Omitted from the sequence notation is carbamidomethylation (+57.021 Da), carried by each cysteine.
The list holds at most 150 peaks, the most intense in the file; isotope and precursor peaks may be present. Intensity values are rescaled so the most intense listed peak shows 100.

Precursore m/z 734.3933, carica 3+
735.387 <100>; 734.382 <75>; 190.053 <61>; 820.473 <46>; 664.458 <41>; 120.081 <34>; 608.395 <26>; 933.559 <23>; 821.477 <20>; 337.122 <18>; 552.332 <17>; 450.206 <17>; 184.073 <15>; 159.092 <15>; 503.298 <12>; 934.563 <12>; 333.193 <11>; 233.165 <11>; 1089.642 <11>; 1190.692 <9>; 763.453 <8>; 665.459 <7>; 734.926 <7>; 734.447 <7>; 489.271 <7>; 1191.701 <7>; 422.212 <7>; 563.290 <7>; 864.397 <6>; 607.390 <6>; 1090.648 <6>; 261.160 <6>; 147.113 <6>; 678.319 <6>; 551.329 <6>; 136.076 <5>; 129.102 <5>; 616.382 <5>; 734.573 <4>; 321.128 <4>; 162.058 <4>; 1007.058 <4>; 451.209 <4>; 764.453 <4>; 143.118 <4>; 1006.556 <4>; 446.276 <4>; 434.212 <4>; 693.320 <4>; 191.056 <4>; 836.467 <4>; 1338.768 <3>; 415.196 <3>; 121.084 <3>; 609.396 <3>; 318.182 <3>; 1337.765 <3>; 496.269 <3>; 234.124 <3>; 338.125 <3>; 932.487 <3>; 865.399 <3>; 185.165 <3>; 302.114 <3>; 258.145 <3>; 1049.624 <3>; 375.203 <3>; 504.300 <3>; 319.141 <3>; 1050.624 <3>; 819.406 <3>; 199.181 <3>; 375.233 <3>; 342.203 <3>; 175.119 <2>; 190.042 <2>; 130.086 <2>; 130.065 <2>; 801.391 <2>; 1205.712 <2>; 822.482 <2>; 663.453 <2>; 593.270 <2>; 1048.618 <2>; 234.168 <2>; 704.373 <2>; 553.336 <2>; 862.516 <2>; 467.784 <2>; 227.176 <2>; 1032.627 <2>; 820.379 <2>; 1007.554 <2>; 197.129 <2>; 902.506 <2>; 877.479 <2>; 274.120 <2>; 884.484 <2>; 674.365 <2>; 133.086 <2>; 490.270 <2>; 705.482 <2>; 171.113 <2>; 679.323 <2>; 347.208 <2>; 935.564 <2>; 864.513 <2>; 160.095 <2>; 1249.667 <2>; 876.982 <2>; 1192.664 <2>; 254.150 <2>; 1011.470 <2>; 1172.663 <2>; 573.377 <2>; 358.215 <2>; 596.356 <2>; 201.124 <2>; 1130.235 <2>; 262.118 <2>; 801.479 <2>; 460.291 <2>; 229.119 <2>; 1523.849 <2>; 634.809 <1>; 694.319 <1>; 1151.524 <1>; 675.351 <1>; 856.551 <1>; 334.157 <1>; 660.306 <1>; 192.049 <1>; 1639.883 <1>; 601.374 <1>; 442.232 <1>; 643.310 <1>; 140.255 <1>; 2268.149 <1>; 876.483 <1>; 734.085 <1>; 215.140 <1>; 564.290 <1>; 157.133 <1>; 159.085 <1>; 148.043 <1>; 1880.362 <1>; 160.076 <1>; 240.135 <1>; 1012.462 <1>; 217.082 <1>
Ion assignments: 147.113 (y1) | 333.193 (y2) | 446.276 (y3) | 503.298 (y4) | 616.382 (y5) | 763.453 (y6) | 820.473 (y7) | 933.559 (y8) | 1032.627 (y9) | 1089.642 (y10) | 1190.692 (y11) | 1337.765 (y12) | 1523.849 (y13) | 876.483 (y15^2+) | 1006.556 (y17^2+) | 190.053 (b1) | 337.122 (b2) | 450.206 (b3) | 563.290 (b4) | 678.319 (b5) | 864.397 (b6) | 1011.470 (b7) | 129.102 (y1-H2O) | 130.086 (y1-NH3) | 660.306 (b5-H2O) | 1151.524 (b9-H2O) | 162.058 (a1) | 422.212 (a3) | 143.118 (internal LG-CO) | 171.113 (internal LG) | 199.181 (internal IL-CO) | 201.124 (internal LD-CO) | 227.176 (internal IL) | 229.119 (internal LD) | 233.165 (internal FI-CO) | 240.135 (internal TGV-H2O) | 258.145 (internal TGV) | 261.160 (internal FI) | 274.120 (internal DW-CO) | 302.114 (internal DW) | 318.182 (internal LGF) | 334.157 (internal WF) | 342.203 (internal ILD) | 375.203 (internal GFLG) | 415.196 (internal LDW) | 489.271 (internal FILD) | 120.081 (F immonium) | 159.092 (W immonium) | 121.084 (F immonium 13C) | 160.095 (W immonium 13C) | 191.056 (b1 13C) | 234.168 (internal FI-CO 13C) | 338.125 (b2 13C) | 451.209 (b3 13C) | 490.270 (internal FILD 13C) | 504.300 (y4 13C) | 564.290 (b4 13C) | 679.323 (b5 13C) | 764.453 (y6 13C) | 821.477 (y7 13C) | 822.482 (y7 13C2) | 865.399 (b6 13C) | 876.982 (y15^2+ 13C) | 877.479 (y15^2+ 13C2) | 934.563 (y8 13C) | 935.564 (y8 13C2) | 1007.058 (y17^2+ 13C) | 1007.554 (y17^2+ 13C2) | 1090.648 (y10 13C) | 1191.701 (y11 13C) | 1338.768 (y12 13C)
Candidates:
#1 (+42.01)-M(+15.99)FILDWFTGVLGFLGLWK (firm)
Molecular formula: C111H157N21O24S | Calculated mass: 2200.1431 Da | Backbone bonds with an ion: 17 of 17 | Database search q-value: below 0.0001 | Protein: small monomeric GTPase (101735890, A0A8R1WN97) | Protein positions: 1-18 | Observed mass: 2200.158 Da

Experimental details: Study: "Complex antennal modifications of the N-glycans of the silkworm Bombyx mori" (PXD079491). The sample comes from Bombyx mori. Experimental condition: extract: HILIC glycopeptide enrichment, trypsin in-solution digest. Proteins were digested with trypsin. The mass spectrometer used was Q Exactive HF, with HCD as the fragmentation method.